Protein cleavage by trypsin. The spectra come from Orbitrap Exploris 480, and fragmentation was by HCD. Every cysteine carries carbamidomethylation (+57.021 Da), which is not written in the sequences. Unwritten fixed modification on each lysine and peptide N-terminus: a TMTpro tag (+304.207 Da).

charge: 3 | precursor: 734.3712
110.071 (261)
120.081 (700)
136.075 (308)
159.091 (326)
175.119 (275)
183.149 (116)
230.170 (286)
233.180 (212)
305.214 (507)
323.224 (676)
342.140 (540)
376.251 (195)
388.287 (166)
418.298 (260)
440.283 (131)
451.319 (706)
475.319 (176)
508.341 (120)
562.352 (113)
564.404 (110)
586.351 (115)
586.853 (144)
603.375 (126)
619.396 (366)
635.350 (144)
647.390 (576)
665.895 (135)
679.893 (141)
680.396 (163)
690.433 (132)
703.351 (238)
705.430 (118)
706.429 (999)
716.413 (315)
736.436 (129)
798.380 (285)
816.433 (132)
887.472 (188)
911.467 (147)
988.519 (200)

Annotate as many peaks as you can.
175.119 y1 +R
703.351 y6
816.433 y7 +I
887.472 y8 +A
988.519 y9 +T
376.251 b1 +A
475.319 b2 +V
635.350 b3 +C
798.380 b4 +M[Dioxidation]
911.467 b5 +L
159.091 Imm-W
305.214 tag ion

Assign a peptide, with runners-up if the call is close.
1) AVCM[Dioxidation]LSNTTAIAEAWAR: probable

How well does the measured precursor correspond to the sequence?
The error is -1.1 ppm, given a calculated m/z of 734.3720.